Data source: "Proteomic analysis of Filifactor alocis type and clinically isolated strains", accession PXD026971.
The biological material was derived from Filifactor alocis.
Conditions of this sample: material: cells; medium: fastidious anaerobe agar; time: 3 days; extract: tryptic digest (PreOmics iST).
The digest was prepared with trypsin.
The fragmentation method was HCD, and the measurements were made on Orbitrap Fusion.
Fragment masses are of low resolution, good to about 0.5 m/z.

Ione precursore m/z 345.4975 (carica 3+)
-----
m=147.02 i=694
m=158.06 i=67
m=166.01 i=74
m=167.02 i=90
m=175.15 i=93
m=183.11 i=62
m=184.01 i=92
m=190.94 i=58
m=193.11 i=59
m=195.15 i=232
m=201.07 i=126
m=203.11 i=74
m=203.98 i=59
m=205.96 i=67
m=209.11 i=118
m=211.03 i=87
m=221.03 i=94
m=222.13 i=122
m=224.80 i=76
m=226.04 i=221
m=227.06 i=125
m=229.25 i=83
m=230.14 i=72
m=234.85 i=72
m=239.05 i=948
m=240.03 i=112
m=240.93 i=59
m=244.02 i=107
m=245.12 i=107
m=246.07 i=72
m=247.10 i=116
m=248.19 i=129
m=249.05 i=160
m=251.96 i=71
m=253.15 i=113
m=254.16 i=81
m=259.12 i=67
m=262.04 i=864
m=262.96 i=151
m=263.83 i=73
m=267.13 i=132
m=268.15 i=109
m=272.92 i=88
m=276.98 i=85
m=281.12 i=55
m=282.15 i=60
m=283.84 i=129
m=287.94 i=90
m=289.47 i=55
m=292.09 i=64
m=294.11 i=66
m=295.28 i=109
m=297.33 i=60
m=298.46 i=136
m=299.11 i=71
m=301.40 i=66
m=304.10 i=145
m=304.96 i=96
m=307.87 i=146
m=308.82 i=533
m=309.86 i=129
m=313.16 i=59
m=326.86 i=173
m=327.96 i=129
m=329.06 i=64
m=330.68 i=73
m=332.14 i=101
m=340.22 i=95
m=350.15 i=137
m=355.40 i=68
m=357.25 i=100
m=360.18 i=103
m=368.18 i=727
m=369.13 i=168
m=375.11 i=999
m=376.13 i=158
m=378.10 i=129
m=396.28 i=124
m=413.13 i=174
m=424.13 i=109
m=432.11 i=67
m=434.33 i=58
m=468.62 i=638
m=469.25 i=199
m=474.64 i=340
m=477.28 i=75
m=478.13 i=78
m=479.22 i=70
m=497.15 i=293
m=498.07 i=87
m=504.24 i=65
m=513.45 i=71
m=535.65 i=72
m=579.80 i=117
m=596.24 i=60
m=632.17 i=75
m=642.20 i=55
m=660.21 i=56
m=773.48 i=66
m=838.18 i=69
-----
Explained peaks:
mz,ion
147.02,y1 +K
262.04,y2 +D
375.11,y3 +L
239.05,b2 +TH
368.18,b3 +E
497.15,b4 +E
249.05,b4 2+
660.21,b5 +Y
330.68,b5 2+
244.02,y2-H2O
221.03,b2-H2O
642.20,b5-H2O
211.03,a2
369.13,b3 13C
376.13,y3 13C
498.07,b4 13C
Plausible peptides: {"THEEYLDK": "99%"}
Mass error: -0.9 ppm
Bonds covered: 6 of 7
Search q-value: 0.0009
Observed mass: 1033.471 Da
Residues whose order the peaks leave open: T1-H2